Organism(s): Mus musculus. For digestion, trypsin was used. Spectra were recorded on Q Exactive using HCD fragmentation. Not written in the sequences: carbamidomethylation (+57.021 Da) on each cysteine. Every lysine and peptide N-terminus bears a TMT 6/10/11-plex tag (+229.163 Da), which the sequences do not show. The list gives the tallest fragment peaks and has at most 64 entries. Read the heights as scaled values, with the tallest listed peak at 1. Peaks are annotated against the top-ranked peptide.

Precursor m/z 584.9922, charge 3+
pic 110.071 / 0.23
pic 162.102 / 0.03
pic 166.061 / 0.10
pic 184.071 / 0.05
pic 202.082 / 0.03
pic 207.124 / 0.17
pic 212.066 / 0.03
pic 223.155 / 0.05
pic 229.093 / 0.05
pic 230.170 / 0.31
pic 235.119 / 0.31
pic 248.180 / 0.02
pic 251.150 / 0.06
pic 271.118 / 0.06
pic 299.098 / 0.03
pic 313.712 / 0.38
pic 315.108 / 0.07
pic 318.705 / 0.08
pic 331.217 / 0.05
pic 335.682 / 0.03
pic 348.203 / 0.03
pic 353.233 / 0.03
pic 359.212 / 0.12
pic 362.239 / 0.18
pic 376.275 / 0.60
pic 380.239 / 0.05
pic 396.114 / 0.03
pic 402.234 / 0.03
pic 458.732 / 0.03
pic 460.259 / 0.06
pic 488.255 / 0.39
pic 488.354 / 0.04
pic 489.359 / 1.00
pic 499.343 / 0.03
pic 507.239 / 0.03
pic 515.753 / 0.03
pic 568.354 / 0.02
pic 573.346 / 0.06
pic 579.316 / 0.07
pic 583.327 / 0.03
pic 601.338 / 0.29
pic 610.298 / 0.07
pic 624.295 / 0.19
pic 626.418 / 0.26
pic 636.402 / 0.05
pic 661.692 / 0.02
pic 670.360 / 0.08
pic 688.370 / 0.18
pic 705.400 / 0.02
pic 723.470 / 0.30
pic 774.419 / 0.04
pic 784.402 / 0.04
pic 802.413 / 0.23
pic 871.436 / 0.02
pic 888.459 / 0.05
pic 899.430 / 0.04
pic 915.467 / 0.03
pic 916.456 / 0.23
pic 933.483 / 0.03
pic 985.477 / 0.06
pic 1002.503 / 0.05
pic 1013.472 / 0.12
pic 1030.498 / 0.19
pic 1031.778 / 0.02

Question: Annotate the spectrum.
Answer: 110.071 (Imm-H); 184.071 (int(SN-H2O)); 202.082 (int(SN)); 207.124 (int(PH-CO)); 223.155 (int(HL-CO)); 229.093 (int(NN)); 230.170 (tag ion); 235.119 (int(PH)); 251.150 (int(HL)); 313.712 (y3 2+); 331.217 (a1); 348.203 (int(PHL)); 359.212 (b1); 362.239 (y4 2+); 376.275 (y1); 460.259 (a2); 488.255 (b2); 489.359 (y2); 573.346 (a3); 579.316 (precursor-NH3 3+); 583.327 (b3-H2O); 601.338 (b3); 624.295 (b9-NH3 2+); 626.418 (y3); 670.360 (b4-H2O); 688.370 (b4); 723.470 (y4); 774.419 (a5); 784.402 (b5-H2O); 802.413 (b5); 888.459 (a6); 899.430 (b6-NH3); 916.456 (b6); 1002.503 (a7); 1013.472 (b7-NH3); 1030.498 (b7)

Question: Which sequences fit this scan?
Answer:
- EEISNNNPHLK (99%)